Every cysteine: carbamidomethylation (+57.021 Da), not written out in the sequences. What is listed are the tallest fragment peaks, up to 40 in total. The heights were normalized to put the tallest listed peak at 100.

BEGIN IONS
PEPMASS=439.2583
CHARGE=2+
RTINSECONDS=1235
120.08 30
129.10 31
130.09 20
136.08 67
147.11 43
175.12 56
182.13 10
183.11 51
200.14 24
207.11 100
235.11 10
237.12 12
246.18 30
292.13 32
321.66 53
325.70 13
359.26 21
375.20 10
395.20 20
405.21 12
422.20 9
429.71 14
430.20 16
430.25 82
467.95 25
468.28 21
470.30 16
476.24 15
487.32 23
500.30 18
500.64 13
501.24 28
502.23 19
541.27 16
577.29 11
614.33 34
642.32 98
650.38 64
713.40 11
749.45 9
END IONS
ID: QVYQIVK
Reliability: very high
Could also be: none
Mods: none
Elemental formula: C41H68N10O11
Monoisotopic mass: 876.5069 Da
Precursor mass error: -5.5 ppm
Backbone bonds with an ion: 6 of 6
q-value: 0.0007
Protein match: N-acetylneuraminate-9-phosphate synthase (NANS, Q9NR45)
Protein positions: 167-173
Taxon: Homo sapiens
Neutral mass: 876.502 Da
Order not shown by the fragments: none
What each peak is: 147.11 = y1, 246.18 = y2, 359.26 = y3, 487.32 = y4, 650.38 = y5, 325.70 = y5 2+, 749.45 = y6, 129.10 = y1-H2O, 130.09 = y1-NH3, 470.30 = y4-NH3, 501.24 = b4-H2O, 502.23 = b4-NH3, 614.33 = b5-H2O, 200.14 = a2, 430.25 = precursor-H2O 2+, 292.13 = int. YQ, 405.21 = int. YQI, 136.08 = Imm-Y

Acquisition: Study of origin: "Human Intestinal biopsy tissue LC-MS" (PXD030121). Sample organism: Homo sapiens. Sample details: material: colon biopsy tissue; clinical group: severe ulcerative colitis; treatment: none (no infliximab history). Digestion: trypsin. Acquisition details: instrument Orbitrap Exploris 480, fragmentation HCD.